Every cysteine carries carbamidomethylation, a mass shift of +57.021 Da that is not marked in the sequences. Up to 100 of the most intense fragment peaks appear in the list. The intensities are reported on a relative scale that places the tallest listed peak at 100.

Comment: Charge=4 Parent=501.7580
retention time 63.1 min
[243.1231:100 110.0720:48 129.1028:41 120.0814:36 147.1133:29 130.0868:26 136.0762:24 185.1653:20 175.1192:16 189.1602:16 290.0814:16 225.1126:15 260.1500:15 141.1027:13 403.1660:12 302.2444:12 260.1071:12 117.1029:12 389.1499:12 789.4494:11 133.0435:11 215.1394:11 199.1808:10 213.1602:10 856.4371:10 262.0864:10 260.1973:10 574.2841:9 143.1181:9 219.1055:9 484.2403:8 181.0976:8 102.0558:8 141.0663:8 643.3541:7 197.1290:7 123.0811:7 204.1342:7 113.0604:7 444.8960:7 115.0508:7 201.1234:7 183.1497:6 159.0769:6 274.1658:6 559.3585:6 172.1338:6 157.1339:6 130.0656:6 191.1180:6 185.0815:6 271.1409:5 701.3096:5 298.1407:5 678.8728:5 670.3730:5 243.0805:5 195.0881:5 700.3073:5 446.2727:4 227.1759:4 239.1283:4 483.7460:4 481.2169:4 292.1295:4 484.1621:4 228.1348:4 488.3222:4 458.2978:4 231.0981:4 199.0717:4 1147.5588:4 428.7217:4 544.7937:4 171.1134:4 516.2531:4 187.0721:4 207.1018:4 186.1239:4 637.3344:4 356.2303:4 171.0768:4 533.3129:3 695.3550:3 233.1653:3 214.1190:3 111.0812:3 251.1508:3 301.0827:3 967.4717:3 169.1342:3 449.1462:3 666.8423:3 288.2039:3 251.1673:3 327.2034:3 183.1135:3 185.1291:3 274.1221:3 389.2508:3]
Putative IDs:
#1 VCELLK(+114.04)YQGEHCLLK (prob. 0.99)
Chemical formula: C87H142N24O26S2; Monoisotopic mass: 2002.9969 Da; Backbone bonds with an ion: 9 of 14; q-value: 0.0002; Measured neutral mass: 2003.003 Da
Peak annotations: 102.0558 is Imm-E, 110.0720 is Imm-H, 129.1028 is y1-H2O, 130.0868 is y1-NH3, 133.0435 is Imm-C(cam), 136.0762 is Imm-Y, 147.1133 is y1, 260.1071 is b2, 260.1973 is y2, 389.1499 is b3, 403.1660 is int(CEL), 428.7217 is y7 2+, 483.7460 is y8-H2O 2+, 484.1621 is int(GEHC), 484.2403 is y8-NH3 2+, 516.2531 is int(CELL), 533.3129 is y4, 574.2841 is y9 2+, 670.3730 is y5, 695.3550 is y10 2+, 856.4371 is y7, 967.4717 is y8-NH3, 1147.5588 is y9

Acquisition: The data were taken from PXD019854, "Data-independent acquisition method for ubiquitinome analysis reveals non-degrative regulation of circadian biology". The sample analysed here came from Homo sapiens. Lysis in SDC buffer, reduction/alkylation, trypsin/LysC digestion; basic reversed-phase fractionation into 96 fractions concatenated into pools; K-ε-GG antibody diGly enrichment; nanoLC (50 cm C18) on Q Exactive HF-X, DDA Top12 HCD for library. Recorded for this sample: strain: U2OS; material: cells; treatment: MG132 (proteasome inhibitor); dose: 10 µM; time: 4 h; medium: DMEM with 10% fetal bovine serum; extract: diGly (K-ε-GG) antibody enrichment; fraction: pool P1. Protein cleavage by trypsin. For these spectra the fragmentation method was HCD.